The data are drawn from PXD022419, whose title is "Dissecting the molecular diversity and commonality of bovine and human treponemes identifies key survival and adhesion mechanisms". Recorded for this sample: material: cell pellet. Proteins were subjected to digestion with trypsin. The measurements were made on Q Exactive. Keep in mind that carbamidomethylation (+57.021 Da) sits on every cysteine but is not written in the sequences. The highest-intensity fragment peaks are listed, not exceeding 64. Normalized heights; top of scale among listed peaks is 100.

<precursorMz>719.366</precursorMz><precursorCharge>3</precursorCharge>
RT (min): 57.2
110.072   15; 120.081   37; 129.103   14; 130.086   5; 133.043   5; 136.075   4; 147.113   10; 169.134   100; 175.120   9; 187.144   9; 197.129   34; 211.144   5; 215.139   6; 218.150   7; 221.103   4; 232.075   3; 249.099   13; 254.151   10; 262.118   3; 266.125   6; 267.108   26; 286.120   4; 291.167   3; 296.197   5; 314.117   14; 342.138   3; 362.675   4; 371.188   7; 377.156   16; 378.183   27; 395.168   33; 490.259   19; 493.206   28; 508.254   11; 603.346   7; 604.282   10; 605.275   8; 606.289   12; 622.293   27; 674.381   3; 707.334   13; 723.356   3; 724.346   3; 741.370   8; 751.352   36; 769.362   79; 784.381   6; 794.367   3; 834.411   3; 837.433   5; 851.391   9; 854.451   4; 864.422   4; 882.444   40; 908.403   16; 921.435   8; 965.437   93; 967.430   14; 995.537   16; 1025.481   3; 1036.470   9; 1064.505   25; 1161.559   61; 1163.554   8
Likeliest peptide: EHQLNFILPVGGGSTIDCAK
Posterior probability: 99%
Mods: only the fixed ones
Elemental formula: C94H150N26O30S
Intensity explained: 85%
Bonds covered: 18 of 19
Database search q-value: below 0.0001
Neutral mass: 2155.076 Da
Ion assignments: 110.072 imm(H) | 120.081 imm(F) | 129.103 y1-H2O | 130.086 y1-NH3 | 133.043 imm(C(cam)) | 147.113 y1 | 169.134 internal-PV-CO | 187.144 internal-TI-CO | 197.129 internal-PV | 211.144 internal-LP | 215.139 internal-TI | 218.150 y2 | 232.075 internal-CA | 249.099 b2-H2O | 254.151 internal-PVG | 262.118 internal-NF | 266.125 internal-HQ | 267.108 b2 | 377.156 b3-H2O | 378.183 y3 | 395.168 b3 | 493.206 y4 | 508.254 b4 | 604.282 b5-H2O | 605.275 b5-NH3 | 606.289 y5 | 622.293 b5 | 707.334 y6 | 741.370 a6 | 751.352 b6-H2O | 769.362 b6 | 794.367 y7 | 851.391 y8 | 854.451 a7 | 882.444 b7 | 908.403 y9 | 965.437 y10 | 995.537 b8 | 1064.505 y11 | 1161.559 y12